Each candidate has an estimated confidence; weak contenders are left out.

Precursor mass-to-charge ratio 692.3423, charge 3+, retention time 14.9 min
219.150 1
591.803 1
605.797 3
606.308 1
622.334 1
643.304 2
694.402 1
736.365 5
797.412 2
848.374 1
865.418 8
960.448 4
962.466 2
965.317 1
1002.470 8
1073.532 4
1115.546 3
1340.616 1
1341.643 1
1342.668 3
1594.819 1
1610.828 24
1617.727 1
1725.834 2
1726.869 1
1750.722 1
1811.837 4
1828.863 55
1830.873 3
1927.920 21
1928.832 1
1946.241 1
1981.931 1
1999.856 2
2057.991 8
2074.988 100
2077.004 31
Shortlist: {"FVCDIRPEIHENYRING": 0.99}
Modified residues: none
Molecular formula: C91H139N27O27S
Theoretical neutral mass: 2074.0054 Da
Precursor error: -0.2 ppm
Matched intensity: 80%
Bonds covered: 10 of 16
Protein match: V-type proton ATPase subunit G 1 (Atp6v1g1, Q9CR51)
Position in protein: 102-118
Organism: Mus musculus
Measured neutral mass: 2074.005 Da
Order not shown by the fragments: I5-R6, P7-E8, Y13-G17
Annotated peaks:
219.150 1 a2
591.803 1 unknown
605.797 3 b10++
606.308 1 unknown
622.334 1 y5
643.304 2 unknown
694.402 1 unknown
736.365 5 y6
797.412 2 y13-NH3++
848.374 1 y7-NH3
865.418 8 y7
960.448 4 b8
962.466 2 unknown
965.317 1 unknown
1002.470 8 y8
1073.532 4 b9
1115.546 3 y9
1340.616 1 unknown
1341.643 1 y11
1342.668 3 unknown
1594.819 1 unknown
1610.828 24 y13
1617.727 1 unknown
1725.834 2 y14
1726.869 1 unknown
1750.722 1 unknown
1811.837 4 y15-NH3
1828.863 55 y15
1830.873 3 unknown
1927.920 21 y16
1928.832 1 unknown
1946.241 1 unknown
1981.931 1 b16-H2O
1999.856 2 unknown
2057.991 8 unknown
2074.988 100 prec
2077.004 31 unknown

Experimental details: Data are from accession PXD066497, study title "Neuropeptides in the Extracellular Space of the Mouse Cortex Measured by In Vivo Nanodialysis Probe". Species: Mus musculus. Neuropeptides in the extracellular space of mouse primary somatosensory cortex were sampled in vivo with a membrane-free silicon nanodialysis probe and analysed by LC-MS (DDA-PASEF discovery, PRM-PASEF targeted). Somatosensory cortex tissue extracts were analysed by DDA to build a spectral library and to compare peptides with local mRNA expression. These are peptides measured without any protease digest. The measurements were made on timsTOF Pro.